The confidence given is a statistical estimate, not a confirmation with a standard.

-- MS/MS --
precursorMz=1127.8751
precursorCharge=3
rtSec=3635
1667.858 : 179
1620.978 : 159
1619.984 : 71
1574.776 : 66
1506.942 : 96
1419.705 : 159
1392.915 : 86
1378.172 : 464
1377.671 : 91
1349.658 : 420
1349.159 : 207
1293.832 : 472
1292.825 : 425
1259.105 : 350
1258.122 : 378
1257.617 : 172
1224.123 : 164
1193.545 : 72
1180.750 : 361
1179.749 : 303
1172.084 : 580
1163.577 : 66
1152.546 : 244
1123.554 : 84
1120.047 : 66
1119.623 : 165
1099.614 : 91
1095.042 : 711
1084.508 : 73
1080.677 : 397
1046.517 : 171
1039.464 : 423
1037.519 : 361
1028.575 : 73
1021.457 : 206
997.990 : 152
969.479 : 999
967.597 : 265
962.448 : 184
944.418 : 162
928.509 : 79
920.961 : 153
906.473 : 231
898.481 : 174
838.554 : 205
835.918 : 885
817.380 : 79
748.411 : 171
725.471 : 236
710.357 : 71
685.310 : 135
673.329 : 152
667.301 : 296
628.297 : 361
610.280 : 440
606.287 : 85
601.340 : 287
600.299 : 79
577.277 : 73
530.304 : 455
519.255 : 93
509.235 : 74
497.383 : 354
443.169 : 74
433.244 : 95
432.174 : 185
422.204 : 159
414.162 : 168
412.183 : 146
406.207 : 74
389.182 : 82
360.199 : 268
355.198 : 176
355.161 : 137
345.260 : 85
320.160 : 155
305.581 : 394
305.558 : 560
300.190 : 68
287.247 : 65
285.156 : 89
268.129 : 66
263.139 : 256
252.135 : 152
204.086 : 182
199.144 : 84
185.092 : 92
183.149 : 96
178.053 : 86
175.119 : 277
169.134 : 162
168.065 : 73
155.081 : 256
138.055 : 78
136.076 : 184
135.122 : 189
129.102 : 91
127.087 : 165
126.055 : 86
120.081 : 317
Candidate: SGETGPVGPP[Oxidation]GSPGPPGPP[Oxidation]GPPGPGIDMSAFAGLGQR
Probability: 0.65
Peak identities:
175.119	y1
360.199	y3
530.304	y5
601.340	y6
748.411	y7
906.473	y9
1037.519	y10
1152.546	y11
1419.705	y14
710.357	y14^2
835.918	y17^2
920.961	y19^2
969.479	y20^2
997.990	y21^2
1046.517	y22^2
1095.042	y23^2
1123.554	y24^2
1172.084	y25^2
1349.159	y29^2
1377.671	y30^2
432.174	b5
628.297	b7
685.310	b8
1039.464	b12
1193.545	b14
1163.577	y25-NH3^2
414.162	b5-H2O
610.280	b7-H2O
667.301	b8-H2O
1021.457	b12-H2O
600.299	a7
127.087	int GP-CO
155.081	int GP
185.092	int SP
252.135	int PGP
268.129	int GPP[Oxidation]
355.161	int PP[Oxidation]GS
355.198	int TGPV
406.207	int PGPPG
412.183	int P[Oxidation]GSPG
422.204	int PGPP[Oxidation]G
509.235	int PP[Oxidation]GSPG
519.255	int PPGPP[Oxidation]G
120.081	Imm-F
1349.658	y29^2 13C

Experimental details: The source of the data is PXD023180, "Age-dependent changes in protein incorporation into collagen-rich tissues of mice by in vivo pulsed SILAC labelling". Origin (species): Mus musculus. Recorded for this sample: treatment: pulsed SILAC heavy lysine diet. Digestion: trypsin. Fragmentation | HCD.